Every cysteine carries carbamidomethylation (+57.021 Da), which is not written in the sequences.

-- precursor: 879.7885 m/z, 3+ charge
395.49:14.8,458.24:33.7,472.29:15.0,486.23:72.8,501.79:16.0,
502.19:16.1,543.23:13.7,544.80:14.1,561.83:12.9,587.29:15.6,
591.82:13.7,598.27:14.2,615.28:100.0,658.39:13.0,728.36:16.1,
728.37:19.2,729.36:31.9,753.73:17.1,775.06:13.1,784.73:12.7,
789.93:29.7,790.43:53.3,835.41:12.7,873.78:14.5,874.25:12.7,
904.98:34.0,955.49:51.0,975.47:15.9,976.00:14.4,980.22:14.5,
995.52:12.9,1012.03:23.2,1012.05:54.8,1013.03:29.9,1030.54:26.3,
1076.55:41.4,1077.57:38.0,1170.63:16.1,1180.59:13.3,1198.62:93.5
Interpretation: IEGWELTTEPSLTHNSSGLLSPLR - 90%
PTMs: none; Elemental formula: C116H185N31O39; Precursor error: -0.4 ppm; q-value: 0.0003; Source protein: E3 ubiquitin-protein ligase listerin (LTN1, O94822); Location: 563-586; Organism: Homo sapiens
Annotation:
a4+: 458.24
y4+: 472.29
b4+: 486.23
int EGWE: 502.19
b5+: 615.28
b6+: 728.36
y15++: 789.93
y15++ iso1: 790.43
p-H2O+++: 873.78
y17++: 904.98
y18++: 955.49
y19++: 1012.05
y20++: 1076.55

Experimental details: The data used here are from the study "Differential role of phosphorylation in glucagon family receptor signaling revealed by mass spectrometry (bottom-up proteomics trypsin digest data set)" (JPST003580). Species of origin: Homo sapiens. Experimental condition: strain: FreeStyle 293-F; material: cells; treatment: biotinylated GCGR agonist; dose: 1 µM; time: 10 min. The protein sample was treated with trypsin for digestion.